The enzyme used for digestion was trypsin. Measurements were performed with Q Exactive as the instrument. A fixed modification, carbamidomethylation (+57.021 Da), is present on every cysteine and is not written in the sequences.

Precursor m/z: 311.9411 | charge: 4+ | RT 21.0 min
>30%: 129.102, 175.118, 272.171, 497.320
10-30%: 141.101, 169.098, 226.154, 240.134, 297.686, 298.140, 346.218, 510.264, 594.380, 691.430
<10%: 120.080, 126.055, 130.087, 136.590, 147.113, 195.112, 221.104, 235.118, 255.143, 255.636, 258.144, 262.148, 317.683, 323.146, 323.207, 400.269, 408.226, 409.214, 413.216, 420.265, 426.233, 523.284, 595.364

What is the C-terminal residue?
Arginine (R).

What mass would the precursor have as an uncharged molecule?
In daltons, 1243.735, from (m/z − 1.00728) × 4.

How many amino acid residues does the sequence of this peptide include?
Its length is 11 residues.

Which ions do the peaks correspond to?
y2++ = 136.590; int. PA-CO = 141.101; int. PA = 169.098; y1 = 175.118; int. PP = 195.112; b2 = 226.154; int. EK-H2O = 240.134; y2-NH3 = 255.143; int. EK = 258.144; y2 = 272.171; y5++ = 297.686; int. PAE = 298.140; b6-NH3++ = 317.683; int. KPP = 323.207; y6++ = 346.218; y3 = 400.269; b4-H2O = 408.226; b4-NH3 = 409.214; b4 = 426.233; y4 = 497.320; y5 = 594.380; y6 = 691.430

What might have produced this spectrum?
KPAEKPPPKPR (confidence 0.99)